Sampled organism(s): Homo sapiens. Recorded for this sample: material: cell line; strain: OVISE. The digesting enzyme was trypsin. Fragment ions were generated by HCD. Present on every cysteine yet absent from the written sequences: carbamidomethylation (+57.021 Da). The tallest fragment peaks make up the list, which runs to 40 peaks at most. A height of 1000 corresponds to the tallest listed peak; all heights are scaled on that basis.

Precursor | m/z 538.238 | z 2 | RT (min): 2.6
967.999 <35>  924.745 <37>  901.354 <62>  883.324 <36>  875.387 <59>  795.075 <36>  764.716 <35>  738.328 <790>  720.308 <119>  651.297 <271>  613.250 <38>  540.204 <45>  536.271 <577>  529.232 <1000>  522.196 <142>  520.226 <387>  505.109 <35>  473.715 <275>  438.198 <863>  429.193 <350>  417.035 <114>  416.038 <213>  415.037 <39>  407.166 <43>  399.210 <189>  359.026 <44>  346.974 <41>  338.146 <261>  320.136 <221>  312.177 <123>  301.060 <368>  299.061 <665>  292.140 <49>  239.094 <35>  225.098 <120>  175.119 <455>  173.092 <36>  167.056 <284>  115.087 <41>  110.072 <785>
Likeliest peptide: EAHSDHSHR
Match confidence: very high, 99%
Modified residues: none
Share of listed intensity explained: 72%
Protein match: Zinc transporter ZIP4 (SLC39A4, Q6P5W5)
Precursor neutral mass: 1074.461 Da
Peak identities:
| m/z | ion |
|---|---|
| 110.072 | imm(H) |
| 173.092 | a(2) |
| 175.119 | y(1) |
| 225.098 | int(HS) |
| 312.177 | y(2) |
| 320.136 | b(3)-H2O |
| 338.146 | b(3) |
| 399.210 | y(3) |
| 407.166 | b(4)-H2O |
| 429.193 | y(7)-H2O++ |
| 438.198 | y(7)++ |
| 473.715 | y(8)++ |
| 522.196 | b(5)-H2O |
| 529.232 | parent-H2O++ |
| 536.271 | y(4) |
| 540.204 | b(5) |
| 651.297 | y(5) |
| 738.328 | y(6) |
| 875.387 | y(7) |
| 901.354 | b(8) |